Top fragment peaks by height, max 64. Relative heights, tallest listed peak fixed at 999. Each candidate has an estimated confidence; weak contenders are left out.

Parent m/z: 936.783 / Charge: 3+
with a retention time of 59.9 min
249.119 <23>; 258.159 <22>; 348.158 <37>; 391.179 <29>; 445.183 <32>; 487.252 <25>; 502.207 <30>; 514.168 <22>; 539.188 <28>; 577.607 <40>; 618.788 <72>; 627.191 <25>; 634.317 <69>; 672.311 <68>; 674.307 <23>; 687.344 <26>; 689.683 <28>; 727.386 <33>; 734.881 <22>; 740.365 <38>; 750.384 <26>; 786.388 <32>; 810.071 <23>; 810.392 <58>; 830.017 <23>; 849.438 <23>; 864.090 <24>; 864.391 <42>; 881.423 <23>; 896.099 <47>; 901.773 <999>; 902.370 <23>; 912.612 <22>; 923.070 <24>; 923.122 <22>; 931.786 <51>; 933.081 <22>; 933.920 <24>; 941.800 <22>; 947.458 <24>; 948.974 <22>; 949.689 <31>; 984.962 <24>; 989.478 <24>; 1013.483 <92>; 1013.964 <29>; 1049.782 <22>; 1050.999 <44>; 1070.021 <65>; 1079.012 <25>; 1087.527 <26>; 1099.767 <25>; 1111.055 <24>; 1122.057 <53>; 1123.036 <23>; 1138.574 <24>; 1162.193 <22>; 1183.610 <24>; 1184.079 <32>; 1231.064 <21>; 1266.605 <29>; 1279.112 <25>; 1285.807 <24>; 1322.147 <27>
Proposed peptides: {"FEALAAHDALVELSGAM[Carbamidomethyl]NTTAC[Carbamidomethyl]SLMK": "outside chance"}
Fragment matches:
249.119 <23> [a2]; 258.159 <22> [unassigned]; 348.158 <37> [b3]; 391.179 <29> [unassigned]; 445.183 <32> [unassigned]; 487.252 <25> [unassigned]; 502.207 <30> [unassigned]; 514.168 <22> [unassigned]; 539.188 <28> [unassigned]; 577.607 <40> [unassigned]; 618.788 <72> [unassigned]; 627.191 <25> [unassigned]; 634.317 <69> [b12++]; 672.311 <68> [unassigned]; 674.307 <23> [unassigned]; 687.344 <26> [unassigned]; 689.683 <28> [unassigned]; 727.386 <33> [unassigned]; 734.881 <22> [unassigned]; 740.365 <38> [b7]; 750.384 <26> [unassigned]; 786.388 <32> [unassigned]; 810.071 <23> [unassigned]; 810.392 <58> [y7]; 830.017 <23> [unassigned]; 849.438 <23> [unassigned]; 864.090 <24> [unassigned]; 864.391 <42> [unassigned]; 881.423 <23> [unassigned]; 896.099 <47> [unassigned]; 901.773 <999> [unassigned]; 902.370 <23> [unassigned]; 912.612 <22> [unassigned]; 923.070 <24> [unassigned]; 923.122 <22> [unassigned]; 931.786 <51> [unassigned]; 933.081 <22> [unassigned]; 933.920 <24> [unassigned]; 941.800 <22> [unassigned]; 947.458 <24> [unassigned]; 948.974 <22> [unassigned]; 949.689 <31> [unassigned]; 984.962 <24> [unassigned]; 989.478 <24> [unassigned]; 1013.483 <92> [unassigned]; 1013.964 <29> [unassigned]; 1049.782 <22> [unassigned]; 1050.999 <44> [unassigned]; 1070.021 <65> [unassigned]; 1079.012 <25> [unassigned]; 1087.527 <26> [unassigned]; 1099.767 <25> [unassigned]; 1111.055 <24> [unassigned]; 1122.057 <53> [unassigned]; 1123.036 <23> [unassigned]; 1138.574 <24> [b11]; 1162.193 <22> [unassigned]; 1183.610 <24> [unassigned]; 1184.079 <32> [unassigned]; 1231.064 <21> [unassigned]; 1266.605 <29> [y24++]; 1279.112 <25> [unassigned]; 1285.807 <24> [unassigned]; 1322.147 <27> [y25-H2O++]

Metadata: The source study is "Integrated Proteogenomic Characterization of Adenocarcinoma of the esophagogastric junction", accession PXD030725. Taxon: Homo sapiens. Sample details: material: esophagogastric junction tissue. enzyme=trypsin. Which instrument? autoflex.